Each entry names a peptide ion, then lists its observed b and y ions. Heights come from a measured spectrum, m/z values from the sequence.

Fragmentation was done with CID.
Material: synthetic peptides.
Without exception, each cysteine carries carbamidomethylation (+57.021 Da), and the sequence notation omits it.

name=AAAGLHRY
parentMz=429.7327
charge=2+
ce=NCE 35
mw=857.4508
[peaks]
1) 358.696	999 <y6 2+>
2) 475.241	400 <y3>
3) 339.196	260 <b7 2+>
4) 394.214	210 <y7 2+>
5) 645.347	200 <y5>
6) 323.177	180 <y5 2+>
7) 716.384	180 <y6>
8) 338.182	140 <y2>
9) 384.224	100 <b5>
10) 588.325	90 <y4>
11) 521.283	80 <b6>
12) 143.081	70 <b2>
13) 271.140	50 <b4>
14) 214.119	40 <b3>
15) 294.666	20 <y4 2+>
16) 677.384	20 <b7>

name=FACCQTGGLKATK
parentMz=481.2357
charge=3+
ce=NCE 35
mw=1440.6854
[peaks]
1) 612.297	999 <y11 2+>
2) 648.297	270 <b12 2+>
3) 532.282	190 <y10 2+>
4) 219.113	80 <b2>
5) 379.143	50 <b3>
6) 452.267	30 <y9 2+>
7) 674.420	30 <y7>
8) 388.237	20 <y8 2+>
9) 447.293	20 <y4>
10) 319.198	10 <y3>
11) 539.174	10 <b4>
12) 617.398	10 <y6>
13) 775.467	10 <y8>

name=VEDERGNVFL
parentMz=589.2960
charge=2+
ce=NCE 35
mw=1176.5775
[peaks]
1) 899.422	999 <b8>
2) 523.749	809 <b9 2+>
3) 279.170	509 <y2>
4) 450.215	160 <b8 2+>
5) 949.474	160 <y8>
6) 800.353	140 <b7>
7) 1046.490	90 <b9>
8) 475.241	80 <y8 2+>
9) 229.118	70 <b2>
10) 539.762	60 <y9 2+>
11) 629.289	50 <b5>
12) 344.145	40 <b3>
13) 378.239	40 <y3>
14) 400.680	40 <b7 2+>
15) 473.188	30 <b4>
16) 549.303	30 <y5>
17) 705.404	30 <y6>
18) 834.447	30 <y7>
19) 686.310	20 <b6>
20) 315.148	10 <b5 2+>
21) 492.282	10 <y4>
22) 1078.516	10 <y9>

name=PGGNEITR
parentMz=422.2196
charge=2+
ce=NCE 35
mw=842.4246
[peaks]
1) 746.379	999 <y7>
2) 689.358	430 <y6>
3) 389.251	400 <y3>
4) 276.167	220 <y2>
5) 518.293	190 <y4>
6) 155.081	150 <b2>
7) 326.146	130 <b4>
8) 175.119	100 <y1>
9) 632.336	100 <y5>
10) 455.188	80 <b5>
11) 212.103	60 <b3>
12) 345.182	60 <y6 2+>
13) 568.273	50 <b6>
14) 669.320	30 <b7>
15) 373.693	10 <y7 2+>